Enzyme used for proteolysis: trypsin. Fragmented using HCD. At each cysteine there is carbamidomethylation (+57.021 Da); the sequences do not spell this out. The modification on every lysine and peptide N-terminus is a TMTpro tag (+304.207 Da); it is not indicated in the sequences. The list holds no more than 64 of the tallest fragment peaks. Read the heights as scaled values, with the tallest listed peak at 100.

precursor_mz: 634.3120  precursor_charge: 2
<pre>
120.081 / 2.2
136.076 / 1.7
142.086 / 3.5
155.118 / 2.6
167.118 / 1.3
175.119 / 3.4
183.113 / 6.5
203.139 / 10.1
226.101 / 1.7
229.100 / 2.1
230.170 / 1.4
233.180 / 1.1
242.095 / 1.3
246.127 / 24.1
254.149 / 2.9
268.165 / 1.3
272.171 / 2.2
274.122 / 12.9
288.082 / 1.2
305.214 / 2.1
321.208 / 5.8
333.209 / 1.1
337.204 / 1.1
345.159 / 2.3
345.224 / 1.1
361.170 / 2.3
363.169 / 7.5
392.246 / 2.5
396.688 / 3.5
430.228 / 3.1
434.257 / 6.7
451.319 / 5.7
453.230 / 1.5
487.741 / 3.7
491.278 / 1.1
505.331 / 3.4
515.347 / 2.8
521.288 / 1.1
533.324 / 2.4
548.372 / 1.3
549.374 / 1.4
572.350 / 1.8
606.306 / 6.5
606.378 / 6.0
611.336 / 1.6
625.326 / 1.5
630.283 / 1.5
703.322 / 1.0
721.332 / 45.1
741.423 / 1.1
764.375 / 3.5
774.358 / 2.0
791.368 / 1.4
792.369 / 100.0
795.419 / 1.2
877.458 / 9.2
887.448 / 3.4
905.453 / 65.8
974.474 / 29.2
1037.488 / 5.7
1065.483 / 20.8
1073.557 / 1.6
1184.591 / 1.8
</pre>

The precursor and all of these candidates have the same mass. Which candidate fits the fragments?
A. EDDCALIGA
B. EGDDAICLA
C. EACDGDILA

B

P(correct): 99%
Ion assignments:
792.369 b5
905.453 b6
721.332 b4
246.127 int IC-CO
1065.483 b7
274.122 int IC
203.139 y2
877.458 a6
363.169 y3
434.257 b1
606.306 b3
1037.488 a7
764.375 a5
887.448 b6-H2O
345.159 y3-H2O
305.214 intact tag
774.358 b5-H2O
288.082 int GDD
491.278 b2
703.322 b4-H2O